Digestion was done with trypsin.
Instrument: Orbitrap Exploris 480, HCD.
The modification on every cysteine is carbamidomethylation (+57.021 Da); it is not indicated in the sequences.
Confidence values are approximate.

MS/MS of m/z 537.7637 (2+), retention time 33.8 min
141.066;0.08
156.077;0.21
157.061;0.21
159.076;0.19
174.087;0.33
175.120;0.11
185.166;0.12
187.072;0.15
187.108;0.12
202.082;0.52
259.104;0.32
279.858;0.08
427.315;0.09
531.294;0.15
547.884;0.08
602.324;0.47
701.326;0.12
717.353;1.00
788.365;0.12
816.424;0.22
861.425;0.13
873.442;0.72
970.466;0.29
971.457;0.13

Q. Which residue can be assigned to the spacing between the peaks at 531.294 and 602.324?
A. They sit 71.030 apart, and that matches alanine (A) (residue mass 71.037).

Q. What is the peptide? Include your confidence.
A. NSGVDANEIR - 99%

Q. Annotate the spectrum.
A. {"y1": 175.120, "y4": 531.294, "y5": 602.324, "y6": 717.353, "y7": 816.424, "y8": 873.442, "b2": 202.082, "b3": 259.104, "a2": 174.087, "int DA-CO": 159.076, "int DA": 187.072}

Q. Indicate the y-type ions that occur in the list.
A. y1, y4, y5, y6, y7 and y8.